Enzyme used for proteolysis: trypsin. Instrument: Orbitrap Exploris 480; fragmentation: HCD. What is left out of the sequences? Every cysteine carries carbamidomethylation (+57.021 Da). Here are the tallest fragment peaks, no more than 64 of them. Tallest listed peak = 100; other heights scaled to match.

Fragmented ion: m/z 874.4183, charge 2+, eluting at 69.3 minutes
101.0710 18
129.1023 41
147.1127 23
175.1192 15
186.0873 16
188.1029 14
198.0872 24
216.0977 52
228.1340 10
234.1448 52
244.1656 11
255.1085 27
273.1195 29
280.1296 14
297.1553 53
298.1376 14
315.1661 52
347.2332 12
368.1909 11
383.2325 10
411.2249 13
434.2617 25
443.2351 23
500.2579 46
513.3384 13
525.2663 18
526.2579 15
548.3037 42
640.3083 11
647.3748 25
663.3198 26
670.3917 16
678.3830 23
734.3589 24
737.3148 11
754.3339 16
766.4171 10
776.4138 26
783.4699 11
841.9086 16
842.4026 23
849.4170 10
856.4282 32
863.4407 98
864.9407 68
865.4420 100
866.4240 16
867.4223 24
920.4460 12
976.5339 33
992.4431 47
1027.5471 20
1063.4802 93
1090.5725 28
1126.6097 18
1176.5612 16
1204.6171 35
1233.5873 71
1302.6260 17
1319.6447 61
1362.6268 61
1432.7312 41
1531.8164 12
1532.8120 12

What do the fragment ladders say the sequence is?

Precursor m/z = 874.4183, charge = 2+, neutral mass = 1746.822 Da.

y-ion series, C-terminus onward, starting at 19.018 (water plus a proton):
y1 175.1192: +156.1014 = R
y ion 443.2351: +268.1159 = maybe H + M; order not shown
y ion 500.2579: +57.0228 = G
y ion 663.3198: +163.0619 = Y
y ion 734.3589: +71.0391 = A
y ion 992.4431: +258.0842 = a mass that would fit E + E
y ion 1063.4802: +71.0371 = A
y ion 1176.5612: +113.0810 = L/I
y ion 1233.5873: +57.0261 = G
y ion 1362.6268: +129.0395 = E
From the last y ion to the whole peptide (MH+): 385.20 = a stretch that the mass alone does not identify

b ions: N-terminus first, starting mass one proton (1.007):
b2 186.0873: +185.0800 = maybe A + N, or G + Q; order not shown
b3 273.1195: +87.0322 = S

b 273.1195 plus y 1362.6268 differs from the neutral mass plus two protons by 113.09 = L/I

What the steps support is [185.0800]SLEGLA[258.0842]AYG[268.1159]R; they leave the rest open. Leu and Ile weigh the same, so both are written L.

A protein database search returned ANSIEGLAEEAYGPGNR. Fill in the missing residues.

185.0800 Da is AN, whose residues add up to 185.080.
258.0842 Da is EE, whose residues add up to 258.085.
268.1159 Da is PGN, whose residues add up to 268.117.
The whole peptide comes to 1746.817 Da, against 1746.822 measured.

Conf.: 0.99
Peak identities: [(175.12, "y1"), (443.24, "y4"), (500.26, "y5"), (663.32, "y6"), (734.36, "y7"), (992.44, "y9"), (1063.48, "y10"), (1176.56, "y11"), (1233.59, "y12"), (1362.63, "y13"), (186.09, "b2"), (273.12, "b3"), (255.11, "b3-H2O"), (368.19, "b4-H2O"), (867.42, "b9-H2O"), (297.16, "int. NSI-H2O"), (315.17, "int. NSI")]